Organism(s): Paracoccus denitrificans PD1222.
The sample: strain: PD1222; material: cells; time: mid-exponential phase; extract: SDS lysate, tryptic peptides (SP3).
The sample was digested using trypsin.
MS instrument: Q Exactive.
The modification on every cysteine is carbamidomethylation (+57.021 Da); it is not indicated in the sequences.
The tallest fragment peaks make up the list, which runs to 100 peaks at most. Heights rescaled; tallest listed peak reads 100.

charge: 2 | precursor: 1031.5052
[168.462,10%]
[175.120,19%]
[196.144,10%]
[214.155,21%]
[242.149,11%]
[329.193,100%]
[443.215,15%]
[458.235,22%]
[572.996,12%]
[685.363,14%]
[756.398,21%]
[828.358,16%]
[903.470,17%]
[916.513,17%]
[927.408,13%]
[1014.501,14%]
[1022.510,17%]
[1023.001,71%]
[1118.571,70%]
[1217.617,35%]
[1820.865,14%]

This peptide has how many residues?
It has 18 residues.

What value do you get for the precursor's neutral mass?
Take the m/z, subtract 1.00728, multiply what remains by 2, and you get 2060.996 Da.

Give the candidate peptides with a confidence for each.
QIYTDSHVSQFANIEPGR
Probability: 0.99

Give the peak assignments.
329.19 is y3+, 1023.00 is p-NH3++, 1118.57 is y10+, 1217.62 is y11+, 458.24 is y4+, 756.40 is y7+, 214.16 is a2+, 175.12 is y1+, 1022.51 is p-H2O++, 903.47 is y8+, 828.36 is b7-NH3+, 685.36 is y6+, 1014.50 is y9-NH3+, 1820.87 is y16+, 927.41 is b8-NH3+, 242.15 is b2+

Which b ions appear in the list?
b2.

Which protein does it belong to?
TonB-dependent siderophore receptor (Pden_4373, A1BA93), residues 724 to 741.

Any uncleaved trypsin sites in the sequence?
Missed sites: 0.